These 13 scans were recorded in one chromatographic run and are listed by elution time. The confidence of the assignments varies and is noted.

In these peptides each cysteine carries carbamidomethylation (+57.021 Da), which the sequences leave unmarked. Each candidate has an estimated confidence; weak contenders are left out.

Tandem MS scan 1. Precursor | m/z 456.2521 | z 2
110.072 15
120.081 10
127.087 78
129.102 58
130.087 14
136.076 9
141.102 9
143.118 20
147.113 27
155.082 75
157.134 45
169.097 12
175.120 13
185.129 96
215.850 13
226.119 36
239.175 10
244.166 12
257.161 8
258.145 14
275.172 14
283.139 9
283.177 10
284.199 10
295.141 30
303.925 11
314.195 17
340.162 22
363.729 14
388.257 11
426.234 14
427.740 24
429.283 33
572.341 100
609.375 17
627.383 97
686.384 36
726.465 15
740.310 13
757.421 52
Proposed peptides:
* GPANPSLQK, 99%
Calculated mass: 910.4872 Da
Marked peaks:
127.087,a2
129.102,y1-H2O
130.087,y1-NH3
141.102,int. PA-CO
147.113,y1
155.082,b2
169.097,int. PA
226.119,b3
257.161,y2-H2O
258.145,y2-NH3
275.172,y2
283.139,int. PAN
340.162,b4
388.257,y3
426.234,int. PSLQ
427.740,y8++
572.341,y5
686.384,y6
757.421,y7

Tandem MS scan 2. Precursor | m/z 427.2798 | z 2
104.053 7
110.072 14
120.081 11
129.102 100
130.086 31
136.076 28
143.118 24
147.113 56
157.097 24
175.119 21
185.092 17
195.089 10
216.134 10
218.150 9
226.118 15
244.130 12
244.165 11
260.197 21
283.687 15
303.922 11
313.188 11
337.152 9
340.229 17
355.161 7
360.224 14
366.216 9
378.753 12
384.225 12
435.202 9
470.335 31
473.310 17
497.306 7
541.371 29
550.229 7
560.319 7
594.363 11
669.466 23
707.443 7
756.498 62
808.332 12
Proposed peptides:
* PSKAPILK, 99%
Calculated mass: 852.5433 Da
Marked peaks:
129.102,y1-H2O
130.086,y1-NH3
147.113,y1
157.097,a2
185.092,b2
216.134,int. SK
260.197,y2
313.188,b3
366.216,b4-H2O
378.753,y7++
384.225,b4
470.335,y4
541.371,y5
594.363,b6
669.466,y6
707.443,b7
756.498,y7

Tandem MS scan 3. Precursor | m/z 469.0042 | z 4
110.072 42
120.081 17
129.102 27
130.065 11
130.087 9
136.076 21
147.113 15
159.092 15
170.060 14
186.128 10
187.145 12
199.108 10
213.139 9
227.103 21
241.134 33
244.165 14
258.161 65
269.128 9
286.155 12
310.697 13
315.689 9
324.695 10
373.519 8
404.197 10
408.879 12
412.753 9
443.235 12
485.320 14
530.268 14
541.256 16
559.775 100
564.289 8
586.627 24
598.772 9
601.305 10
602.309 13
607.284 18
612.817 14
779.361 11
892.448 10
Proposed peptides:
* RLSKYPSENLHDAITK with an M+1 precursor, 75%
Marked peaks:
110.072,imm H
129.102,y1-H2O
130.087,y1-NH3
136.076,imm Y
147.113,y1
315.689,b5-H2O++
324.695,b5++
408.879,y11+++
485.320,b4
564.289,y10++
612.817,y11++

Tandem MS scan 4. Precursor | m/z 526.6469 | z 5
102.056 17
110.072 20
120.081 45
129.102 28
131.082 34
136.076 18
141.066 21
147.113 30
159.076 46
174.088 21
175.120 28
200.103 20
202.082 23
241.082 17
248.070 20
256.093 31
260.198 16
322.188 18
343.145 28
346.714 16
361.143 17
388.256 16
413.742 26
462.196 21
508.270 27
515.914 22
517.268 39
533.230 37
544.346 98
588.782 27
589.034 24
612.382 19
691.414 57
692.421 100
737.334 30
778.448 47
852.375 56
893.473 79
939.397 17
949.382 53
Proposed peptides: no confident match

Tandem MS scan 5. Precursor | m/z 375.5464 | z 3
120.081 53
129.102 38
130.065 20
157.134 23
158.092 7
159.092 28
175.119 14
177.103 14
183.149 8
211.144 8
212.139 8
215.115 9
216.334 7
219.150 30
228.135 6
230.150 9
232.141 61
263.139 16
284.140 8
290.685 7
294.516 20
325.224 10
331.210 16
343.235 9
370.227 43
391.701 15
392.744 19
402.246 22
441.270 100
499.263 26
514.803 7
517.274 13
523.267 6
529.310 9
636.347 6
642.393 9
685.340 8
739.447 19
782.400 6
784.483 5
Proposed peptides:
* TKLPWD[-18.0106]AVGR, 80%
Marked peaks:
158.092,y1-NH3
159.092,imm W
175.119,y1
212.139,b2-H2O
215.115,y2-NH3
228.135,int. AVG
230.150,b2
232.141,y2
325.224,b3-H2O
331.210,y3
343.235,b3
391.701,y7++
402.246,y4
499.263,y5
685.340,y6
782.400,y7

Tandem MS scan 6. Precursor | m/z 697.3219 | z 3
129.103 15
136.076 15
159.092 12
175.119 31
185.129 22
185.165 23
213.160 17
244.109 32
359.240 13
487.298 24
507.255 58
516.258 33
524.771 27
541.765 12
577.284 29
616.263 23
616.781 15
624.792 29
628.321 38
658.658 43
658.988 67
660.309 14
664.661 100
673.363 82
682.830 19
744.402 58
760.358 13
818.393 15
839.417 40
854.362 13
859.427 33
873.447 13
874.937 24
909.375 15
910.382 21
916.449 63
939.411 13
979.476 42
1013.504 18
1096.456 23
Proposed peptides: unidentified

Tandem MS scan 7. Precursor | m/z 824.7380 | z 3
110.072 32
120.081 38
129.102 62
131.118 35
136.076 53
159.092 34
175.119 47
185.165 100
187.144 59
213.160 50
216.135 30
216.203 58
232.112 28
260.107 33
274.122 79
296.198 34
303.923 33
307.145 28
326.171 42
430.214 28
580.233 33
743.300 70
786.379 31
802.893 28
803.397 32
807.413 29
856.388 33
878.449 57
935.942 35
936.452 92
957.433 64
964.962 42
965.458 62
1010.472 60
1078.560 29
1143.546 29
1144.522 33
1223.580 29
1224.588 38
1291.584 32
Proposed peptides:
* LCLGVPSKTDWASVTLYACDSK with an M+1 precursor, 90%
Calculated mass: 2470.1872 Da
Marked peaks:
129.102,y1-H2O
136.076,imm Y
159.092,imm W
216.135,y2-H2O
274.122,b2
430.214,int. CLGV
580.233,y5
743.300,y6
856.388,y7
957.433,y8
964.962,y17++
965.458,y17++ isotope
1143.546,y10

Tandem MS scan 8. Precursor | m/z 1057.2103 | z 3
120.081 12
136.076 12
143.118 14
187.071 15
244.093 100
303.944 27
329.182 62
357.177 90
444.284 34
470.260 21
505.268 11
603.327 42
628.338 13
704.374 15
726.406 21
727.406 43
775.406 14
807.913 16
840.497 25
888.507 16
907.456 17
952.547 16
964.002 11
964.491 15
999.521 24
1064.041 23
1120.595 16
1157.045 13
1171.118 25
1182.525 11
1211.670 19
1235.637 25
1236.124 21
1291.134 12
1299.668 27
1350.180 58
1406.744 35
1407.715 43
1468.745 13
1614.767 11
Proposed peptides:
* DAGIITQETLEALAQGMQSPDEVAKQPTVK with an M+1 precursor, 99%
Calculated mass: 3167.6020 Da
Marked peaks:
187.071,b2
244.093,b3
329.182,a4
357.177,b4
444.284,y4
470.260,b5
807.913,y15++
907.456,y17++
964.002,y18++
999.521,y19++
1064.041,y20++
1120.595,y21++
1171.118,y22++
1211.670,y11
1235.637,y23++
1291.134,y24-NH3++
1299.668,y24++
1350.180,y25++
1406.744,y26++

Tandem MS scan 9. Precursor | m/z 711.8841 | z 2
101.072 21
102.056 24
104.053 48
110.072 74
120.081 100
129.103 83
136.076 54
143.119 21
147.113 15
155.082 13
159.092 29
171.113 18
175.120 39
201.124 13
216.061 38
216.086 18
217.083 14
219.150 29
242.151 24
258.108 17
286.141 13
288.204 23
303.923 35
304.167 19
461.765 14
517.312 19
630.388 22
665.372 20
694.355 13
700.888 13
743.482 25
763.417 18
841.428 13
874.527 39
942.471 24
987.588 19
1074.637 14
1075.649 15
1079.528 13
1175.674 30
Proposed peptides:
* DTMSLMILQTIR with an M+1 precursor, 99%
Calculated mass: 1420.7418 Da
Marked peaks:
101.072,imm Q
104.053,imm M
175.120,y1
217.083,b2
288.204,y2
517.312,y4
630.388,y5
743.482,y6
874.527,y7
1074.637,y9
1075.649,y9 isotope

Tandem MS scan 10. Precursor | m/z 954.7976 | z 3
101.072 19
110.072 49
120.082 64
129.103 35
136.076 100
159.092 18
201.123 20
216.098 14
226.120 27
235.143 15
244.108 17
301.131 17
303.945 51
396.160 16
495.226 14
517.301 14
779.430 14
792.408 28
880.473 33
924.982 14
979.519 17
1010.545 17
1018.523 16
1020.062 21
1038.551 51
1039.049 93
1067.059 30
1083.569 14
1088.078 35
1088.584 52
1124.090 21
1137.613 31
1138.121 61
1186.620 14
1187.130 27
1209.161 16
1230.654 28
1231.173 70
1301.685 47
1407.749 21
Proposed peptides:
* MKGNFTLPEVAECFDEITYVELQK with an M+1 precursor, 60%
Marked peaks:
101.072,imm Q
120.082,imm F
129.103,y1-H2O
136.076,imm Y
517.301,y4
779.430,y6
792.408,b7
880.473,y7
1018.523,b9

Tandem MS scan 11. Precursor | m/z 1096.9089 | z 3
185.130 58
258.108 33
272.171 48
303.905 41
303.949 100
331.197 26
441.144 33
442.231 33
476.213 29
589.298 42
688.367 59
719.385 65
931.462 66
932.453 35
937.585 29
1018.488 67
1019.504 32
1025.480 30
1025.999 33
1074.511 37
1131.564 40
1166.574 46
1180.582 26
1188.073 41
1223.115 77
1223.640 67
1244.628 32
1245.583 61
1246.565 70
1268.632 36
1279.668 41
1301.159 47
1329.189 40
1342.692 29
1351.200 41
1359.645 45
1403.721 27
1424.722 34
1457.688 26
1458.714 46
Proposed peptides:
* LAEQFVLLNLVYETTDK[+43.0058]HLSPDGQYVPR, 30%
Marked peaks:
185.130,b2
272.171,y2
442.231,b4
476.213,int. AEQF
589.298,b5
688.367,b6
719.385,y6
931.462,y8
1018.488,y9
1074.511,y18++
1131.564,y10
1188.073,y20++
1244.628,y21++
1268.632,y11
1301.159,y22++

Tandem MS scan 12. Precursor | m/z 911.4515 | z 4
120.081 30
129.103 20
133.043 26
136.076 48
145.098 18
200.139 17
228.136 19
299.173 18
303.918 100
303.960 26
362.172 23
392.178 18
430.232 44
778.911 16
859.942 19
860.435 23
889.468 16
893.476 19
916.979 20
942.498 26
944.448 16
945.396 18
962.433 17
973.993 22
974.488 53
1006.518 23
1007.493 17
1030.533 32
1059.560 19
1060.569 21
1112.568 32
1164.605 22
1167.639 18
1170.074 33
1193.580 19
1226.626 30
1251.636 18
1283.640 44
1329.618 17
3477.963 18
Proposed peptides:
* TACTNTLEALN[+0.9840]LDYLDLYLIHWPM[+15.9949]GFKPGEK with an M+2 precursor, 85%
Calculated mass: 3639.7629 Da
Marked peaks:
120.081,imm F
129.103,y1-H2O
133.043,imm C(cam)
136.076,imm Y
145.098,a2
430.232,y4
859.942,y14++
945.396,b9-NH3
962.433,b9
973.993,y16++
974.488,y16++ isotope
1006.518,y9
1030.533,y17++
1251.636,y21-CH4SO++
1283.640,y21++
1329.618,y11

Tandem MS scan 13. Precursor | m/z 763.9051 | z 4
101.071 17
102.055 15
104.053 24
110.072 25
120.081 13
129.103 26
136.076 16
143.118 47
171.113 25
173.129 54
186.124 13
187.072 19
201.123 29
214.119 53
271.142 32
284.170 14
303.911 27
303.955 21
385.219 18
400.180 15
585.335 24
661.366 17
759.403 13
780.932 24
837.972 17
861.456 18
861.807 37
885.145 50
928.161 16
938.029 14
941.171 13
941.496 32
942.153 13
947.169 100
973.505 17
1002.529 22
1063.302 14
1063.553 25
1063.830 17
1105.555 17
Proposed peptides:
* [+43.0058]-GLGEAGGHSQIESILITIKDDTIYLTHK, 35%
Marked peaks:
101.071,imm Q
102.055,imm E
110.072,imm H
129.103,y1-H2O
136.076,imm Y
143.118,int. LG-CO
171.113,int. LG
173.129,int. SI-CO
186.124,a2
187.072,int. GE
201.123,int. SI
214.119,b2
271.142,b3
284.170,y2
385.219,y3
400.180,b4
661.366,y5
759.403,precursor-H2O++++
780.932,y13++
861.456,y23+++
885.145,y24+++
928.161,y25+++
947.169,y26+++
973.505,y8-NH3
1105.555,y9

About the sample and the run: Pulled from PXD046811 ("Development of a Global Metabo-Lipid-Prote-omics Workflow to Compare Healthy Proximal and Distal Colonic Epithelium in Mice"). Sample species: Mus musculus. The sample: genotype: wild type; health: healthy. Protease used: trypsin. Acquired on Q Exactive HF-X with HCD.